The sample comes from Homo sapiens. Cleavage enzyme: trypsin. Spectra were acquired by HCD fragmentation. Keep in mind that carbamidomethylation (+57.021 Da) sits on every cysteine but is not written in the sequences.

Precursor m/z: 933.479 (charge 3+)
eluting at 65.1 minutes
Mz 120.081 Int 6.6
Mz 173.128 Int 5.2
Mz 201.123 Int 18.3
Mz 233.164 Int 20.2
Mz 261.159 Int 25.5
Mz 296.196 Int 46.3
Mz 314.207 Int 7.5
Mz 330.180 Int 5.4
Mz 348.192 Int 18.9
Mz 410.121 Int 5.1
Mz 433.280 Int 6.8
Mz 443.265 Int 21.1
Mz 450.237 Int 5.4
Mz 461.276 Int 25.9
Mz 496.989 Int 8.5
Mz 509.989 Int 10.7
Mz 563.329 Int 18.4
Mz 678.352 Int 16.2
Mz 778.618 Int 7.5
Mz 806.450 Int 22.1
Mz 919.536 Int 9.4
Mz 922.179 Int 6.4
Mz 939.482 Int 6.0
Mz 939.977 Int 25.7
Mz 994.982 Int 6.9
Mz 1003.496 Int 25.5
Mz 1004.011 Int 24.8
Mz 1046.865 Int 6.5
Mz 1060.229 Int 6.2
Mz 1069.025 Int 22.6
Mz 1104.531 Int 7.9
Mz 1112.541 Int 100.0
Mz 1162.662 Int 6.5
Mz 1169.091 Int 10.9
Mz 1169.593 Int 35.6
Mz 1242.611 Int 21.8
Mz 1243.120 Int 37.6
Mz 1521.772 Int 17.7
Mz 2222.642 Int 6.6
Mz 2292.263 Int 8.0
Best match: ISIFLSMQDEIETEEIIKDIFQR picked at isotope +1 [90%]
Elemental formula: C125H201N29O41S
Explained intensity: 82%
Cleavages seen: 11 of 22
Taxon: Homo sapiens
Order not shown by the fragments: I1-S2, D9-I16, I20-R23
Peak annotations: 120.081 (F immonium), 173.128 (a2), 201.123 (b2), 233.164 (IF-CO internal), 261.159 (IF internal), 296.196 (b3-H2O), 314.207 (b3), 330.180 (SIF-H2O internal), 348.192 (SIF internal), 433.280 (a4), 443.265 (b4-H2O), 461.276 (b4), 563.329 (y4), 678.352 (y5), 806.450 (y6), 919.536 (y7), 939.482 (y15++), 939.977 (y15++ M+1), 994.982 (y16-NH3++), 1003.496 (y16++), 1069.025 (y17++), 1112.541 (y18++), 1169.091 (y19++), 1169.593 (y19++ M+1), 1242.611 (y20++), 1243.120 (y20++ M+1)